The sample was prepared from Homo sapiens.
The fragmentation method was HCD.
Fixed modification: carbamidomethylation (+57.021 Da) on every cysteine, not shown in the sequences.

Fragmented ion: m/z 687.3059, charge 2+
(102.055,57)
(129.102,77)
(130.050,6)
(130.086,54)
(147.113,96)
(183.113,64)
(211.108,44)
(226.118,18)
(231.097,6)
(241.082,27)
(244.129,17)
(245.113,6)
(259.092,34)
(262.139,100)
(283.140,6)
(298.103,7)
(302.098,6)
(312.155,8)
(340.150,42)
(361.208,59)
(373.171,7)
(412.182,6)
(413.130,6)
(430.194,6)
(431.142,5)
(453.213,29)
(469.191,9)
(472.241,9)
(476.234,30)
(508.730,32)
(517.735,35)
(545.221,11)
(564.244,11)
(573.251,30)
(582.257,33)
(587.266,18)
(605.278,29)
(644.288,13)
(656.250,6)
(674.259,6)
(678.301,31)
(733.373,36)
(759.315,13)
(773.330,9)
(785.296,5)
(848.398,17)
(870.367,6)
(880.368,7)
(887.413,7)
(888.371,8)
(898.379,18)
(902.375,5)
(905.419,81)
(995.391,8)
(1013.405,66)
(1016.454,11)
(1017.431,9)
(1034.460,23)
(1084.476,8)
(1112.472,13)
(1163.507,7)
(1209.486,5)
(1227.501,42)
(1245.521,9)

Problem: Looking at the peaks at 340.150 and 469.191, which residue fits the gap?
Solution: Taking the difference yields 129.041, in agreement with glutamate (E), residue mass 129.043.

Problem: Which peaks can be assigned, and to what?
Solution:
- y1 +K, 147.113
- y2 +D, 262.139
- y3 +V, 361.208
- y4 +D, 476.234
- y5 +E, 605.278
- y6 +K, 733.373
- y7 +D, 848.398
- y8 +G, 905.419
- y8^2, 453.213
- y9 +E, 1034.460
- y9^2, 517.735
- y10 +E, 1163.507
- y10^2, 582.257
- b2 +(pyro)-QV, 211.108
- b3 +E, 340.150
- b4 +E, 469.191
- b8, 898.379
- b9 +D, 1013.405
- b10 +V, 1112.472
- b11 +D, 1227.501
- y1-H2O, 129.102
- y1-NH3, 130.086
- y2-H2O, 244.129
- y2-NH3, 245.113
- y5-H2O, 587.266
- y8-H2O, 887.413
- y9-H2O, 1016.454
- y9-NH3, 1017.431
- y9-H2O^2, 508.730
- y10-H2O^2, 573.251
- b8-H2O, 880.368
- b9-H2O, 995.391
- b11-H2O, 1209.486
- a2, 183.113
- a3, 312.155
- a10, 1084.476
- precursor-H2O^2, 678.301
- internal EE-CO, 231.097
- internal EE-H2O, 241.082
- internal EE, 259.092
- internal EGD, 302.098
- internal DKE, 373.171
- internal EGDK, 430.194
- internal EEGD, 431.142
- internal KEDV, 472.241
- imm. E, 102.055

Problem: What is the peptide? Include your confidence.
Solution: (pyro)-QVEEGDKEDVDK - 99%

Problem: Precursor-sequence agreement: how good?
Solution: The computed m/z is 687.3070; the error is therefore -1.6 ppm.

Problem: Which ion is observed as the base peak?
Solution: It is y2 at m/z 262.139: the last 2 residues (DK), charge 1+.